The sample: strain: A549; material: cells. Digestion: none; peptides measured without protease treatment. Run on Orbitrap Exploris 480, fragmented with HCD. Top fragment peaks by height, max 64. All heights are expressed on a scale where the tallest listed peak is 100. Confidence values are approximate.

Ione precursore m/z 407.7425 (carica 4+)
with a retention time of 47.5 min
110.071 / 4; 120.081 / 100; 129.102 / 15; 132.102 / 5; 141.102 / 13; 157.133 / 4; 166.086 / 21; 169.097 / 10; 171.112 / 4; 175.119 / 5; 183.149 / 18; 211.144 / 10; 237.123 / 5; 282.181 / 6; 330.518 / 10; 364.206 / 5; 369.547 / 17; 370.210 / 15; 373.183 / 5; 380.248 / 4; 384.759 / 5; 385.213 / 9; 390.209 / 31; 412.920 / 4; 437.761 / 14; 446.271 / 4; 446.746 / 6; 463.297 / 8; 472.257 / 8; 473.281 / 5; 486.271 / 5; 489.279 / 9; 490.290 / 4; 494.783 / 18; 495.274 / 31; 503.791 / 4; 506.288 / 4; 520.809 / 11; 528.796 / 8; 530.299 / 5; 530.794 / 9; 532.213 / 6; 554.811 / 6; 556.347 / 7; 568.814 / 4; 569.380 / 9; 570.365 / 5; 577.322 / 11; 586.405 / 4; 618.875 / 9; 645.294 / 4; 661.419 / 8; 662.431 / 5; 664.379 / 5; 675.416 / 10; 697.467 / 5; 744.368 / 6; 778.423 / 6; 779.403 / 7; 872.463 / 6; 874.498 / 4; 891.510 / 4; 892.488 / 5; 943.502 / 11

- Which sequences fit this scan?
  VRSILKIDDVVNTR, probability 0.99

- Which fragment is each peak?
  {"b2-NH3++": 120.081, "y1+": 175.119, "y3-NH3+": 373.183, "y3+": 390.209, "b8++": 463.297, "y4-NH3+": 472.257, "y4+": 489.279, "b9++": 520.809, "y9++": 530.299, "b5+": 569.380, "b6+": 697.467}

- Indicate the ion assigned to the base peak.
  Peak m/z 120.081 -> b2-NH3++: the first 2 residues (VR), charge 2+ after loss of ammonia.

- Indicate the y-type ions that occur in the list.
  y1, y3, y4 and y9.